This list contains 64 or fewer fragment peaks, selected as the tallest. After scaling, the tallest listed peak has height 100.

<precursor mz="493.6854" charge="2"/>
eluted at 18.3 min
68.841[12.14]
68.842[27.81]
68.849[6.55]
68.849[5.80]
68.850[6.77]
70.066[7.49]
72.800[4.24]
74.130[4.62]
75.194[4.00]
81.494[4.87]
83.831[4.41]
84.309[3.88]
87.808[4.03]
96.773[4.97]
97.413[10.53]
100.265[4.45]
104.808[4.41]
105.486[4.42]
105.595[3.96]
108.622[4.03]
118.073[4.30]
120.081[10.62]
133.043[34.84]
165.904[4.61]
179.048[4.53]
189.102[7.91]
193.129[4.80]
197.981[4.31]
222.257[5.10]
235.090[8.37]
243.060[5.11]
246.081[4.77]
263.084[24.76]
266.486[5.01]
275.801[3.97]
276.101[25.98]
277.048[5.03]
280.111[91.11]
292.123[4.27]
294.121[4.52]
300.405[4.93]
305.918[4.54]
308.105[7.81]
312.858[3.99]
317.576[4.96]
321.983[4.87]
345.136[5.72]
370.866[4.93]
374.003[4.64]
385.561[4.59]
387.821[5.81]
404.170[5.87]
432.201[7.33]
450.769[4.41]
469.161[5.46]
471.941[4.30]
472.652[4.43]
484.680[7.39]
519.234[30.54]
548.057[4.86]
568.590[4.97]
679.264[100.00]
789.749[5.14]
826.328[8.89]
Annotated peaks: y1+ +C(cam) 179.05 | y2+ +P 276.10 | y3+ +R 432.20 | y4+ +S 519.23 | y5+ +C(cam) 679.26 | y6+ +F 826.33 | b2+ +C(cam)F 308.11 | a1+ 133.04 | a2+ 280.11 | precursor-H2O++ 484.68 | internal-C(cam)SR 404.17 | Imm-P 70.07 | Imm-F 120.08
Hits:
1. C(cam)FC(cam)SRPC(cam) - 99%
Modifications: carbamidomethylation on C1, carbamidomethylation on C3 and carbamidomethylation on C7
Molecular formula: C38H59N13O12S3
Bond coverage: 6 of 6
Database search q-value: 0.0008
Protein match: Knottins-like domain-containing protein (LOC100306228, I1K554)
Position in protein: 68-74
Protein's organism: Glycine max
Observed mass: 985.356 Da
Residues the ladder does not order: none

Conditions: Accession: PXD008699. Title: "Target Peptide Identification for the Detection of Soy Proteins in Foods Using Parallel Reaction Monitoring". The sample was taken from Glycine max. Sample conditions: material: seed (soy ingredient); extract: Tris-HCl urea DTT PVPP buffer, tryptic digest. The proteins had been digested by trypsin. The fragmentation method was HCD, and the measurements were made on Q Exactive.